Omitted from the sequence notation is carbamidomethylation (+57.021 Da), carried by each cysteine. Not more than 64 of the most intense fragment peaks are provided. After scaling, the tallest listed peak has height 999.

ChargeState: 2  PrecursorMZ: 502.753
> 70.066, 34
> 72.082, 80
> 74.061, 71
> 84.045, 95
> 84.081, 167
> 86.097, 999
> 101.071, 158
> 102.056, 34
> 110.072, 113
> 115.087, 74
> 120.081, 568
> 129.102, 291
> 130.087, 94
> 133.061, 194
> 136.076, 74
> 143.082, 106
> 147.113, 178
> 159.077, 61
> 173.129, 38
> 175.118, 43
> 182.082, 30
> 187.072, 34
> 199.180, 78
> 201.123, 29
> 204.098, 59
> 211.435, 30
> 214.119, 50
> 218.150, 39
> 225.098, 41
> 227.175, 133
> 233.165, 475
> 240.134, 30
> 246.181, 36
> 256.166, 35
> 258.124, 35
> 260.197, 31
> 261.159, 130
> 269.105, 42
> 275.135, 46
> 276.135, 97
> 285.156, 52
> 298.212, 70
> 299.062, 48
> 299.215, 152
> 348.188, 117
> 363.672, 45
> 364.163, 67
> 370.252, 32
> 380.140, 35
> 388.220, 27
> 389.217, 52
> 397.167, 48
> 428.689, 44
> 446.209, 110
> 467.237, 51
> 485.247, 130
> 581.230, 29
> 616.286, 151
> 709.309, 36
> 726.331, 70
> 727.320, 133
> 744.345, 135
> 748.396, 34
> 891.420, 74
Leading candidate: LFQMHSNK (99%)
Elemental formula: C44H69N13O12S
Theoretical neutral mass: 1003.4909 Da
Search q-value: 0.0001
Measured neutral mass: 1003.491 Da
Stretches of unproven order: none
Explained peaks: 147.113 [y1], 348.188 [y3], 485.247 [y4], 616.286 [y5], 891.420 [y7], 446.209 [y7++], 261.159 [b2], 389.217 [b3], 744.345 [b6], 129.102 [y1-H2O], 130.087 [y1-NH3], 467.237 [y4-H2O], 726.331 [b6-H2O], 727.320 [b6-NH3], 363.672 [b6-H2O++], 364.163 [b6-NH3++], 233.165 [a2], 225.098 [int. HS], 269.105 [int. MH], 276.135 [int. FQ], 397.167 [int. QMH], 84.045 [imm Q-NH3], 84.081 [imm K-NH3], 86.097 [imm L/I], 101.071 [imm Q], 110.072 [imm H], 120.081 [imm F]

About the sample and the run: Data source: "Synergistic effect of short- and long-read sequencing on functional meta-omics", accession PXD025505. Proteins co-extracted from frozen feces (Qiagen AllPrep, APP buffer precipitation); 1 µg run into one SDS gel band, in-gel reduction, alkylation and trypsin digestion; nanoLC-MS/MS with a 120 min gradient on a Q Exactive HF, data-dependent top-10. Recorded for this sample: organism: human gut metagenome; material: feces; clinical group: healthy; extract: protein fraction from sequential DNA/RNA/protein extraction, in-gel tryptic digest. Proteins were subjected to digestion with trypsin. Recorded on Q Exactive HF.